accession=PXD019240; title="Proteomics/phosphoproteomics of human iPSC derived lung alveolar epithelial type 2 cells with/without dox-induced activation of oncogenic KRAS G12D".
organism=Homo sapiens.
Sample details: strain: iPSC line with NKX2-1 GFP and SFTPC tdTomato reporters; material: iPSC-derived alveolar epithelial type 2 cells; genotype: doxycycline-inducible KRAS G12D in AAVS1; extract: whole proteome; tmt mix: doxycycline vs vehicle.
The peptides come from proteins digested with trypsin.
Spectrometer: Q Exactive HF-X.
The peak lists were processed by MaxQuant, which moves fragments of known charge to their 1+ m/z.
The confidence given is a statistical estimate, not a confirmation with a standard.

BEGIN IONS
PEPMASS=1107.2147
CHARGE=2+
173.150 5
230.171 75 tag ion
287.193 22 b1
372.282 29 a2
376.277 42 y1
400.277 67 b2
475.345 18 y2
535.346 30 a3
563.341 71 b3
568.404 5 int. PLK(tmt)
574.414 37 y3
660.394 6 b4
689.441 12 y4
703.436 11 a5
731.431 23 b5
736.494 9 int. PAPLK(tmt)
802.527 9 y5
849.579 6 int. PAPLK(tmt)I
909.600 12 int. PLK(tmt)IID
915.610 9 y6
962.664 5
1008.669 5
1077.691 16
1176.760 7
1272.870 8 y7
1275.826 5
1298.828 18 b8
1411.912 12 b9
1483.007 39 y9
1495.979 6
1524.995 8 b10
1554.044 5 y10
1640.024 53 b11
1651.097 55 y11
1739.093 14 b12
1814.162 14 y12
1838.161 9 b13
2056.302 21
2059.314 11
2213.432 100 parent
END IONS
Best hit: (tmt)-GLYPAPLK(tmt)IIDVVK(tmt)
ID confidence: 0.99
Modified residues: a TMT 6/10/11-plex tag on the N-terminus, a TMT 6/10/11-plex tag on K8 and a TMT 6/10/11-plex tag on K14
Precursor error: -0.9 ppm
Bond coverage: 12 of 13
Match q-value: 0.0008
Taxon: Homo sapiens